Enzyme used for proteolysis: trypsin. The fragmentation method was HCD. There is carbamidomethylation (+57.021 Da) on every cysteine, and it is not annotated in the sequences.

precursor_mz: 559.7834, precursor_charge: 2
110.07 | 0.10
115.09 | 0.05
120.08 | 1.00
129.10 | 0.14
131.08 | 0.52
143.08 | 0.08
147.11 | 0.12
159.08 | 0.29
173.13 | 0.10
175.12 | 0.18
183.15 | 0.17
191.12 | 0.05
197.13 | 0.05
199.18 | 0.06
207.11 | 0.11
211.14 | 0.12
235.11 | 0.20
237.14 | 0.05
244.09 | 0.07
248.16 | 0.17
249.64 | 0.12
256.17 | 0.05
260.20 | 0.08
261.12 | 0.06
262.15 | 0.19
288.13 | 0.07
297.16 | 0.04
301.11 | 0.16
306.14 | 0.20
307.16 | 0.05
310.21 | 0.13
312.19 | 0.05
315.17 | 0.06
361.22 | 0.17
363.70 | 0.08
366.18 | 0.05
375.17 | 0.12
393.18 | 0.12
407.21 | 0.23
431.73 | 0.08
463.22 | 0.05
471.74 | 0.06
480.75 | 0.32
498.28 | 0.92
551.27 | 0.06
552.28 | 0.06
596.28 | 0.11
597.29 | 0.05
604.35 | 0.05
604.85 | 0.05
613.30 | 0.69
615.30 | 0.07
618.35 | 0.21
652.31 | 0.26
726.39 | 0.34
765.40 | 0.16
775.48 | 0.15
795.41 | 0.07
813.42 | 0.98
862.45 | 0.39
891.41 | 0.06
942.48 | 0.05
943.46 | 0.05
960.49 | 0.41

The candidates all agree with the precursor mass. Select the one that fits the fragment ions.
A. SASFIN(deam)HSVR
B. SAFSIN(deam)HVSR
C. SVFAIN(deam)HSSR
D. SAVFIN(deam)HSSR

Option: B; peptide: SAFSIN(deam)HVSR. b and y ions matched in the spectrum: 11 for A, 15 for B, 2 for C and 5 for D.

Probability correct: 99%
Ions assigned: 110.07 Imm-H, 120.08 Imm-F, 131.08 a2, 159.08 b2, 175.12 y1, 207.11 int(FS-CO), 235.11 int(FS), 237.14 int(HV), 262.15 y2, 288.13 b3-H2O, 306.14 b3, 307.16 y5 2+, 361.22 y3, 363.70 y6 2+, 366.18 int(IN(deam)H), 375.17 b4-H2O, 393.18 b4, 407.21 y7 2+, 463.22 int(FSIN(deam)), 471.74 y8-H2O 2+, 480.75 y8 2+, 498.28 y4, 551.27 prec-NH3 2+, 596.28 y5-NH3, 613.30 y5, 726.39 y6, 795.41 y7-H2O, 813.42 y7, 942.48 y8-H2O, 943.46 y8-NH3, 960.49 y8